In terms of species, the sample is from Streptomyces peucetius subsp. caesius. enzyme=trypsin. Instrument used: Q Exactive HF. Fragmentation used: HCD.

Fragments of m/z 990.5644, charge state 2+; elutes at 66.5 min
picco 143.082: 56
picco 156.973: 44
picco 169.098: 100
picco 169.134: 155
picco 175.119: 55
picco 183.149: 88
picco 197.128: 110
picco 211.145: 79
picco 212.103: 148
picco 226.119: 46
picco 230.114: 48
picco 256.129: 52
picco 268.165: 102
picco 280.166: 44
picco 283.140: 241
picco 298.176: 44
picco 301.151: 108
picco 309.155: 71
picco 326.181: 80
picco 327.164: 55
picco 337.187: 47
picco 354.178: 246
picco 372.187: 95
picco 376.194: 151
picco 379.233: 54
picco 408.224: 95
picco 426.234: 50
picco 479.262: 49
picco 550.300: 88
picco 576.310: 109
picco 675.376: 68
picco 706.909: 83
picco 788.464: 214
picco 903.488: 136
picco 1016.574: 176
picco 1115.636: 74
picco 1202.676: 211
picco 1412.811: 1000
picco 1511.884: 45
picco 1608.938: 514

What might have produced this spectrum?
AAGTAPVPLSVLDLVTVGSGR
Confidence: near certain

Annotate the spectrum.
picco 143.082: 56 b2
picco 156.973: 44 n/a
picco 169.098: 100 int AP
picco 169.134: 155 int PV-28
picco 175.119: 55 y1
picco 183.149: 88 int PL-28
picco 197.128: 110 int PV
picco 211.145: 79 int PL
picco 212.103: 148 int AGT-18
picco 226.119: 46 n/a
picco 230.114: 48 int AGT
picco 256.129: 52 n/a
picco 268.165: 102 int APV
picco 280.166: 44 int PLS-18
picco 283.140: 241 b4-18
picco 298.176: 44 int PLS
picco 301.151: 108 b4
picco 309.155: 71 n/a
picco 326.181: 80 n/a
picco 327.164: 55 int GTAP
picco 337.187: 47 n/a
picco 354.178: 246 b5-18
picco 372.187: 95 b5
picco 376.194: 151 y4
picco 379.233: 54 n/a
picco 408.224: 95 n/a
picco 426.234: 50 n/a
picco 479.262: 49 n/a
picco 550.300: 88 b7-18
picco 576.310: 109 y6
picco 675.376: 68 y7
picco 706.909: 83 y14^2
picco 788.464: 214 y8
picco 903.488: 136 y9
picco 1016.574: 176 y10
picco 1115.636: 74 y11
picco 1202.676: 211 y12
picco 1412.811: 1000 y14
picco 1511.884: 45 y15
picco 1608.938: 514 y16